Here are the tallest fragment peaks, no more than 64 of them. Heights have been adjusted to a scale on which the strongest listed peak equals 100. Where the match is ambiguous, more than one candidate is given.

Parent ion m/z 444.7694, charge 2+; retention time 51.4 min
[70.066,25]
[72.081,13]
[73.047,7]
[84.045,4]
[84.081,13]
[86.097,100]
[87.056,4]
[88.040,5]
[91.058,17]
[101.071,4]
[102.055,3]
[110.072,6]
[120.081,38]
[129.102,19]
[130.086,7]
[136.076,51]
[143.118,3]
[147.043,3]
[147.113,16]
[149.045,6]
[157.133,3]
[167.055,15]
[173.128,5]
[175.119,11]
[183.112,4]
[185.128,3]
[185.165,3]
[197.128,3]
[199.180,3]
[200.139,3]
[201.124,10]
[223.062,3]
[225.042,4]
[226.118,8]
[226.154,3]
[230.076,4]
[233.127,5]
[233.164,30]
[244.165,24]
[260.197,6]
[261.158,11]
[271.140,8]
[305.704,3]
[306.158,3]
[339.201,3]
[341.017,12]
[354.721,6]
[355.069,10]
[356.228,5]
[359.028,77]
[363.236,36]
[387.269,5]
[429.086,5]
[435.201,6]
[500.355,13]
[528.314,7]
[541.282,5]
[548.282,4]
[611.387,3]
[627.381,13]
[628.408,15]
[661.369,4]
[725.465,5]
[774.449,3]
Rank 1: YPQLVIR (prob. 99%)
Modified residues: none
Molecular formula: C42H69N11O10
Bonds covered: 5 of 6
Precursor neutral mass: 887.524 Da
Residues the ladder does not order: V5-I6
Peak identities: 70.066 [imm(P)]; 72.081 [imm(V)]; 84.045 [imm(Q-NH3)]; 86.097 [imm(L/I)]; 101.071 [imm(Q)]; 136.076 [imm(Y)]; 175.119 [y1]; 233.127 [a2]; 339.201 [PQL internal]; 354.721 [y6-NH3^2]; 363.236 [y6^2]; 387.269 [y3]; 500.355 [y4]; 611.387 [y5-NH3]; 628.408 [y5]; 725.465 [y6]

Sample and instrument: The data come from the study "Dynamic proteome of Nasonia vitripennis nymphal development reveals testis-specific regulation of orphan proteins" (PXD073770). Origin (species): Nasonia vitripennis. Proteomic profiling of heads, legs and testes of Nasonia vitripennis males across four successive pupal stages (white, red-eyed white, bicolor, black nymph), with a focus on testis differentiation. Each tissue and stage was sampled as three independent pools of 64 wasps. Proteins were subjected to digestion with trypsin. Tandem mass spectra were obtained on Q Exactive HF.